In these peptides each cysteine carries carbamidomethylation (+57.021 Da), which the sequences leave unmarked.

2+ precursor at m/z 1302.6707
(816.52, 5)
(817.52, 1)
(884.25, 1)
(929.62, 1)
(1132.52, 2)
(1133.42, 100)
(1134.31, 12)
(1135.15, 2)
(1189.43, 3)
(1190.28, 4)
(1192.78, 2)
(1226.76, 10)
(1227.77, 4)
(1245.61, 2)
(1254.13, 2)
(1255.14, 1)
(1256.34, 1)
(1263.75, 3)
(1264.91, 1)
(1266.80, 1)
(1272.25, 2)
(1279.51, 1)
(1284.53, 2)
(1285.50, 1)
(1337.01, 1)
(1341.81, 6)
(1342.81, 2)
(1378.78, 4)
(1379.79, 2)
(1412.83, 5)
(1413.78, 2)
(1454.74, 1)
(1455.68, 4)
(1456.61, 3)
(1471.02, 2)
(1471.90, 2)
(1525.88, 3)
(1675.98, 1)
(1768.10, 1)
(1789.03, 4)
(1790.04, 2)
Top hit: GAAAPLDLQELLADPEALPGAMELAK
Estimated confidence: good
PTMs: none
Monoisotopic mass: 2603.3517 Da
Error: -9.5 ppm
Explained intensity: 28%
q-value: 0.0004
Protein: CoA carboxyltransferase N-terminal domain-containing protein (CHLRE_12g484000v5, A0A2K3D1L8)
Neutral mass: 2603.327 Da
Order taken from the database: G1-L11, P15-A17, P19-K26
Interpreted peaks: y8 = 816.52, y8 M+1 = 817.52, y9 = 929.62, b12 = 1192.78, y12 = 1226.76, y12 M+1 = 1227.77, b13 = 1263.75, b13 M+1 = 1264.91, y13 = 1341.81, y13 M+1 = 1342.81, b14 = 1378.78, b14 M+1 = 1379.79, y14 = 1412.83, y14 M+1 = 1413.78, y15 = 1525.88, b17 = 1675.98, b18 = 1789.03, b18 M+1 = 1790.04

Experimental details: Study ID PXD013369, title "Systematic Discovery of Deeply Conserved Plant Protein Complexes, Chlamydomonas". Taxon: Chlamydomonas reinhardtii. Experimental condition: run type: fraction series; strain: UTEX 2337 (cell wall-less); material: whole cells; extract: nuclear extract (CelLytic PN kit); method: size exclusion fractionation (BioSep-SEC-s4000), Orbitrap Fusion; fraction: 34. The peptides result from digestion with trypsin. Low-resolution MS/MS; allow 0.5 m/z on fragment masses.